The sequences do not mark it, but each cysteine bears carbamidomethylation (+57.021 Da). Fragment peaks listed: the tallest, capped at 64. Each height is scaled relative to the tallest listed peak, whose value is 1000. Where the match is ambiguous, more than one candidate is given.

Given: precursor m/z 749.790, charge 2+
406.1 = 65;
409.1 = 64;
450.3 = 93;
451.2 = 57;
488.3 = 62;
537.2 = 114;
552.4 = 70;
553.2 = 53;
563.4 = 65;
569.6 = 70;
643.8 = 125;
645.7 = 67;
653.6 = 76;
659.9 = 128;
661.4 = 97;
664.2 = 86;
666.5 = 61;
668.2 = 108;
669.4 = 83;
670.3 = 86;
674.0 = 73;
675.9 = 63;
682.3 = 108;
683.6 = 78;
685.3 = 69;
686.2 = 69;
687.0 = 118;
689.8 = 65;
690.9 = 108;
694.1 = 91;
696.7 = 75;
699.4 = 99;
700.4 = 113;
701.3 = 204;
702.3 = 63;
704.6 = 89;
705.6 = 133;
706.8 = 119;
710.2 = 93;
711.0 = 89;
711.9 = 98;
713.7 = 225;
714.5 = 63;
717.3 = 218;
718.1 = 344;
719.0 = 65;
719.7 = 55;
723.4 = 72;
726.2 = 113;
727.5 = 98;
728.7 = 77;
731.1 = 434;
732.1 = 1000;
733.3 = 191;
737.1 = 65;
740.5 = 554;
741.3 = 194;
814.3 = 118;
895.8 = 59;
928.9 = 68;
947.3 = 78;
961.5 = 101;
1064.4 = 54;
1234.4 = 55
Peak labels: 409.1 = b4; 552.4 = y4; 682.3 = y5-17; 685.3 = b6; 699.4 = y5; 740.5 = prec-18^2; 814.3 = y6; 947.3 = b8; 961.5 = y7
Suggested sequence: M(diox)TGSEFDFEEM(ox)K
ID confidence: 0.90
Monoisotopic mass: 1497.5640 Da
Bonds covered: 5 of 11
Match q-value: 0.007
Protein: Rab GDP dissociation inhibitor beta (GDI2, P50395)
Residues: 424-435
Organism: Homo sapiens
Observed mass: 1497.565 Da

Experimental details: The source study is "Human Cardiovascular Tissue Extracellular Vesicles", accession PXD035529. Experimental condition: organism: Homo sapiens; material: aortic valve tissue extracellular vesicles. Digestion of the proteins employed trypsin. The instrument was Orbitrap Fusion Lumos, and the fragmentation method was CID. MS2 resolution: low (0.5 m/z tolerance).